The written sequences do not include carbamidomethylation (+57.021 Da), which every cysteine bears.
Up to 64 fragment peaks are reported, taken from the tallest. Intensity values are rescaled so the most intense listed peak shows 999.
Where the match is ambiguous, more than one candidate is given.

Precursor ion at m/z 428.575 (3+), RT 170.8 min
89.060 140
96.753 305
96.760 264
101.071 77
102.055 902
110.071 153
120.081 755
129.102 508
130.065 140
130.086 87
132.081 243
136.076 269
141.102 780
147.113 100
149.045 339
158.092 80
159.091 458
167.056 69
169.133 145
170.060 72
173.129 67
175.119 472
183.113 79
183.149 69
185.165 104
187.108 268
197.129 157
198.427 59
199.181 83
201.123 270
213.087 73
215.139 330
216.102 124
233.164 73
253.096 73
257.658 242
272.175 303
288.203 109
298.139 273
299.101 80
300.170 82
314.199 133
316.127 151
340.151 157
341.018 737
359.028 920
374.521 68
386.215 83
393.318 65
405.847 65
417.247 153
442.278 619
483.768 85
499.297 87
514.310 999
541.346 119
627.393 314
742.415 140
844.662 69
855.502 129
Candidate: IWELDLPNRK (0.99)
Modified residues: none
Chemical formula: C59H94N16O16
Calculated mass: 1282.7034 Da
Intensity explained: 31%
Backbone bonds with an ion: 6 of 9
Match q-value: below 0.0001
From protein: Cilia- and flagella-associated protein 52 (TRIADDRAFT_53754, B3RQ27)
Location: 181-190
Observed mass: 1282.703 Da
Residues whose order the peaks leave open: I1-W2, P7-R9
Annotated peaks:
147.11,y1
514.31,y4
257.66,y4 2+
627.39,y5
314.20,y5 2+
742.42,y6
855.50,y7
300.17,b2
129.10,y1-H2O
130.09,y1-NH3
483.77,y8-H2O 2+
272.18,a2
102.06,Imm-E
159.09,Imm-W

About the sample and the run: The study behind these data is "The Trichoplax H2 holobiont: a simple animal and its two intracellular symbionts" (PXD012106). The sample was prepared from Trichoplax sp. H2. Conditions of this sample: material: whole animals. Protein cleavage by trypsin. Instrument: Q Exactive (fragmentation by HCD).